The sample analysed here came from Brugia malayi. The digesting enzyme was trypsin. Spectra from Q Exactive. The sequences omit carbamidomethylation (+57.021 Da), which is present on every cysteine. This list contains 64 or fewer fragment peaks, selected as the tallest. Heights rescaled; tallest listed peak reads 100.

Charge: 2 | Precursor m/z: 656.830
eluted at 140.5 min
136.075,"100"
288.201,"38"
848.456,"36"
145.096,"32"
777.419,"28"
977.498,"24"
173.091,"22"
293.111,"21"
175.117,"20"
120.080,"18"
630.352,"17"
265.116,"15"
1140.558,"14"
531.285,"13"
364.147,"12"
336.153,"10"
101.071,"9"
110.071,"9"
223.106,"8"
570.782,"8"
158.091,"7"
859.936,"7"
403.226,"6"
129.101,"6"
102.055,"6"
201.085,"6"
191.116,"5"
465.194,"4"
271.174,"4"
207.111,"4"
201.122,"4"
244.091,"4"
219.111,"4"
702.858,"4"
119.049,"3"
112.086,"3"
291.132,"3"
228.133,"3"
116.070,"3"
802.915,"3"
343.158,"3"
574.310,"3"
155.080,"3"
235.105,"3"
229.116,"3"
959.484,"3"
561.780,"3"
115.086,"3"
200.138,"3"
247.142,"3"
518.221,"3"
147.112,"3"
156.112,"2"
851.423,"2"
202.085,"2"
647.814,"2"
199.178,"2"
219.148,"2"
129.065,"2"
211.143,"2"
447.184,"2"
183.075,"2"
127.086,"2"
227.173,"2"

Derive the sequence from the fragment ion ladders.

The neutral mass calculated from the precursor m/z 656.830 and charge 2+ is 1311.645 Da.

y series read C-terminus first; origin at water plus a proton (19.018):
y1 175.117: +156.099 = R
y2 288.201: +113.084 = L/I
y3 403.226: +115.025 = D
y4 531.285: +128.059 = Q
y5 630.352: +99.067 = V
y6 777.419: +147.067 = F
y7 848.456: +71.037 = A
y8 977.498: +129.042 = E
y9 1140.558: +163.060 = Y
Subtracting the last y ion from MH+: 172.09 = a gap consistent with A + T

Take a proton (1.007) as the start and read the b series from the N-terminus:
b2 173.091: +172.084 = a gap consistent with A + T
b3 336.153: +163.062 = Y
b4 465.194: +129.041 = E

Partial sequence: [gap 172.084]YEAFVQDLR. L is written for L/I.

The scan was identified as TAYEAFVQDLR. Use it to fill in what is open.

TA weighs 172.085, for the gap of 172.084.
Peptide mass: 1311.646 Da (calculated).

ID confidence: 99%
Fragment ions: 136.08 = immonium Y, 288.20 = y2, 848.46 = y7, 145.10 = a2, 777.42 = y6, 977.50 = y8, 173.09 = b2, 293.11 = internal-YE, 175.12 = y1, 120.08 = immonium F, 630.35 = y5, 265.12 = internal-YE-CO, 1140.56 = y9, 531.29 = y4, 364.15 = internal-AYE, 336.15 = b3, 101.07 = immonium Q, 570.78 = y9++, 158.09 = y1-NH3, 403.23 = y3, 102.06 = immonium E, 201.09 = internal-EA, 191.12 = internal-AF-CO, 465.19 = b4, 271.17 = y2-NH3, 207.11 = internal-AY-CO, 201.12 = internal-DL-CO, 244.09 = internal-QD, 219.11 = internal-AF, 112.09 = immonium R-NH3, 228.13 = internal-VQ, 343.16 = internal-VQD, 155.08 = b2-H2O, 235.11 = internal-AY, 229.12 = internal-DL, 959.48 = y8-H2O, 561.78 = y9-H2O++, 200.14 = internal-VQ-CO, 247.14 = internal-FV, 518.22 = b5-H2O, 647.81 = parent-H2O++, 219.15 = internal-FV-CO, 447.18 = b4-H2O, 183.08 = internal-EA-H2O